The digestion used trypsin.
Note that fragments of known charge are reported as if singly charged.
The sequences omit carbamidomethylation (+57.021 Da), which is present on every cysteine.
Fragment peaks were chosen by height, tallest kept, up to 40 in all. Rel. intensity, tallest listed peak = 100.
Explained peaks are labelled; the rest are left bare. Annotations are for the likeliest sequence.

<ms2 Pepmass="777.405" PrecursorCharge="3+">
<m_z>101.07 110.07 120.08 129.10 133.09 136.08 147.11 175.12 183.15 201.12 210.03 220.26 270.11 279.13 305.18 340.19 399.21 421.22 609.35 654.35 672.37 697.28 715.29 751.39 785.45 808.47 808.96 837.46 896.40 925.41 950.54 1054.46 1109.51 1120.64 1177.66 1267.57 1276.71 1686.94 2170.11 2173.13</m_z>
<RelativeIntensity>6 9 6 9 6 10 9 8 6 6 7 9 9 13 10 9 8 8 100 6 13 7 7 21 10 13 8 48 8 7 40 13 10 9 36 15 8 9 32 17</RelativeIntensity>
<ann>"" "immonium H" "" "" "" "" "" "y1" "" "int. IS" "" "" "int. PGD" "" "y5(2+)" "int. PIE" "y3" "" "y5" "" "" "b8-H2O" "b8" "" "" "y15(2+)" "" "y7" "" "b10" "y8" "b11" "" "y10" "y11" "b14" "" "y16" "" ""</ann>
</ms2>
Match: TGPGDSEAPIEVGGLLLDPISHR
Est. probability: 99%
PTMs: none
Calculated mass: 2329.1914 Da
Explained intensity: 62%
Order not fixed by the main ion series: T1-E7, P9-I10, L17-D18, P19-I20, S21-H22